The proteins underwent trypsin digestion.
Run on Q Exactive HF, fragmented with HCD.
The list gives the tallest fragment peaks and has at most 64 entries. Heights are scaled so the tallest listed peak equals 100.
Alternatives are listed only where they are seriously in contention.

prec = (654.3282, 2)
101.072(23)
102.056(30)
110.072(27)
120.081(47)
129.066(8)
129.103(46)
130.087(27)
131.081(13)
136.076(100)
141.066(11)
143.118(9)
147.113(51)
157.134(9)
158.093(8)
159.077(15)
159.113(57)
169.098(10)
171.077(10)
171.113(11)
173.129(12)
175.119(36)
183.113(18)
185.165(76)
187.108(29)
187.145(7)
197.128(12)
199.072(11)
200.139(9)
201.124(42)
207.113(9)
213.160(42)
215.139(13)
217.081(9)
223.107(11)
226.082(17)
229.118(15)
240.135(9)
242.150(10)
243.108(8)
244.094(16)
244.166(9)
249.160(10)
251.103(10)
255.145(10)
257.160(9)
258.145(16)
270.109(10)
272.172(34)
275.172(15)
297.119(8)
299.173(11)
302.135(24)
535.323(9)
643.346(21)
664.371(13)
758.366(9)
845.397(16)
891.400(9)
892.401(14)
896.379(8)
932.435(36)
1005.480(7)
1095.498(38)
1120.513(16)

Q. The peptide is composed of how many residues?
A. It has 11 residues.

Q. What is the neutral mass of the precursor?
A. The neutral mass is 1306.642 Da, from (m/z − 1.00728) × 2.

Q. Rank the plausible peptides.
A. VLYSSDLEEPR (99%)

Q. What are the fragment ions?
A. {"E immonium": 102.056, "Y immonium": 136.076, "y1-17": 158.093, "y1": 175.119, "a2": 185.165, "b2": 213.160, "y2-17": 255.145, "y2": 272.172, "y5": 643.346, "y6": 758.366, "y7": 845.397, "y8": 932.435, "y9": 1095.498}

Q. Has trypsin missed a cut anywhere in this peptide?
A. Count: 0.